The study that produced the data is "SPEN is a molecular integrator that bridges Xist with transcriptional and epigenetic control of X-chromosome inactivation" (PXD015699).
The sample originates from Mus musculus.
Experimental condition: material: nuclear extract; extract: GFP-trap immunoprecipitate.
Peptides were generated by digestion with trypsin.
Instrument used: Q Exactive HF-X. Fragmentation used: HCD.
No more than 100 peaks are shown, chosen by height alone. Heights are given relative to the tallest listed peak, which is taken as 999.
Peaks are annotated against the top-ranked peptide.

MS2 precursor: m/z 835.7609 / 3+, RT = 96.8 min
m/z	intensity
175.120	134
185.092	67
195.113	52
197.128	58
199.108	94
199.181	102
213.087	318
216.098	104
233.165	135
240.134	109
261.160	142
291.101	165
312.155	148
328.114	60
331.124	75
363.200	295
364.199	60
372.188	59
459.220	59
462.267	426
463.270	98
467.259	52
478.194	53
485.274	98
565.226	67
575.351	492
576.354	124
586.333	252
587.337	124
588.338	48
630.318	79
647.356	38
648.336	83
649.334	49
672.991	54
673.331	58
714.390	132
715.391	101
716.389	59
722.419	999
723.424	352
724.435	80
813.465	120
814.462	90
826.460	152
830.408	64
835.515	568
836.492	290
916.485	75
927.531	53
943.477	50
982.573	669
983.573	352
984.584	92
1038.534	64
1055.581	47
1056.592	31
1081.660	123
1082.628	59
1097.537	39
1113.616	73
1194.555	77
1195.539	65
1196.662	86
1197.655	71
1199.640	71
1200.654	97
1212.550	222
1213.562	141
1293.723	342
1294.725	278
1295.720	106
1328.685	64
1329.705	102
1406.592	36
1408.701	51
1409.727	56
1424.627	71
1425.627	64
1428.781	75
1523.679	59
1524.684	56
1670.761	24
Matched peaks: y1 175.12; y3 363.20; y4 462.27; y5 575.35; y6 722.42; y8 982.57; y10 1196.66; y11 1293.72; y11++ 647.36; b3 372.19; b4 485.27; b5 648.34; b9 1097.54; b10 1212.55; b12 1424.63; b13 1523.68; b14 1670.76; b2-H2O 240.13; b4-H2O 467.26; b5-H2O 630.32; b10-H2O 1194.56; b10-NH3 1195.54; internal DP-CO 185.09; internal DP 213.09; internal NT 216.10; internal FL-CO 233.17; internal FL 261.16; internal PDV 312.16; internal DPD 328.11; internal NTD 331.12; internal PDVF 459.22; internal FNTD 478.19; y3 isotope 364.20; y4 isotope 463.27; y5 isotope 576.35; b5 isotope 649.33; y6 isotope 723.42; y8 isotope 983.57; y8 2nd isotope 984.58; y10 isotope 1197.66; b10 isotope 1213.56; y11 isotope 1294.73; y11 2nd isotope 1295.72; b12 isotope 1425.63; b13 isotope 1524.68
Top candidate: EKNIYSFNTDPDVFLFLVSTR, 99%
PTMs: none | Molecular formula: C116H173N27O35 | Calculated mass: 2504.2587 Da | Precursor error: +0.8 ppm | Intensity explained: 66% | Bonds covered: 14 of 20 | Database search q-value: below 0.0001 | Protein: Lymphocyte-specific helicase (Hells, Q60848) | Protein positions: 638-658 | Order not shown by the fragments: E1-N3, S6-T9, S19-T20